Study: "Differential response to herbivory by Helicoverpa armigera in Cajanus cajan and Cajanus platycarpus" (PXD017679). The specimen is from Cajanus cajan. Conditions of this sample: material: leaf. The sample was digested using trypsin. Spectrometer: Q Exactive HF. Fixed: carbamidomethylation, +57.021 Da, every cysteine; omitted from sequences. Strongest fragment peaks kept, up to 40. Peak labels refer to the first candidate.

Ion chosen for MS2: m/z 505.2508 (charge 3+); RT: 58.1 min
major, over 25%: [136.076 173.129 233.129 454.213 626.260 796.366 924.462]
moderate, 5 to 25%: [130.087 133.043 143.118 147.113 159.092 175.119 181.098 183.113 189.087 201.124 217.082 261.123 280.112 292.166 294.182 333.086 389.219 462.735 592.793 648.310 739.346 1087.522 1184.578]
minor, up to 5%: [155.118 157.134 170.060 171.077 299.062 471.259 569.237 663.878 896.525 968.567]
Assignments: 147.113 [y_1+], 294.182 [y_2+], 454.213 [y_3+], 569.237 [y_4+], 626.260 [y_5+], 739.346 [y_6+], 796.366 [y_7+], 924.462 [y_8+], 462.735 [y_8++], 1087.522 [y_9+], 1184.578 [y_10+], 592.793 [y_10++], 201.124 [b_2+], 130.087 [y_1-NH3+], 648.310 [y_11-H2O++], 183.113 [b_2-H2O+], 173.129 [a_2+], 189.087 [int. SE-CO], 217.082 [int. SE], 233.129 [int. PY-CO], 261.123 [int. PY], 292.166 [int. YK], 333.086 [int. GDC], 389.219 [int. PYK], 133.043 [imm(C(cam))], 136.076 [imm(Y)]
Sequences that fit:
1) LSEPYKGIGDCFK	near certain
Molecular formula: C68H104N16O21S
Monoisotopic mass: 1512.7283 Da
Share of listed intensity explained: 88%
Stretches of unproven order: L1-S2